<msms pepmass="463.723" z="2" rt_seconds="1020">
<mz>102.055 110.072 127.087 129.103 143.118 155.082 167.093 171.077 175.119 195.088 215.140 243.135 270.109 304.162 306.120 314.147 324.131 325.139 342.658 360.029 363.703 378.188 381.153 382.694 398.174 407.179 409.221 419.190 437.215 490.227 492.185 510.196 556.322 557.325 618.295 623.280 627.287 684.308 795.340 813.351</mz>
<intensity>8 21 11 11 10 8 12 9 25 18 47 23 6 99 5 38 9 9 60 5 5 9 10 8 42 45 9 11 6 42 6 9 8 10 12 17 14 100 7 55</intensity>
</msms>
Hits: {"IEGHADER": "99%"}
Modified residues: none
Molecular formula: C37H59N13O15
Explained intensity: 84%
Cleavages seen: 7 of 7
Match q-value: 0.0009
Precursor neutral mass: 925.431 Da
Peptide ends: one end was not made by the enzyme
Residues the ladder does not order: none
Peak labels:
- immonium E, 102.055
- immonium H, 110.072
- int(GH-CO), 167.093
- y1, 175.119
- int(GH), 195.088
- a2, 215.140
- b2, 243.135
- y2, 304.162
- int(EGH-H2O), 306.120
- y5++, 314.147
- int(EGH), 324.131
- y6++, 342.658
- int(GHAD), 381.153
- y7-H2O++, 398.174
- y7++, 407.179
- a4, 409.221
- y3, 419.190
- b4, 437.215
- y4, 490.227
- b6, 623.280
- y5, 627.287
- y6, 684.308
- y7-H2O, 795.340
- y7, 813.351

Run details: Proteins were digested with trypsin. MS/MS on Orbitrap Exploris 480, fragmentation by HCD.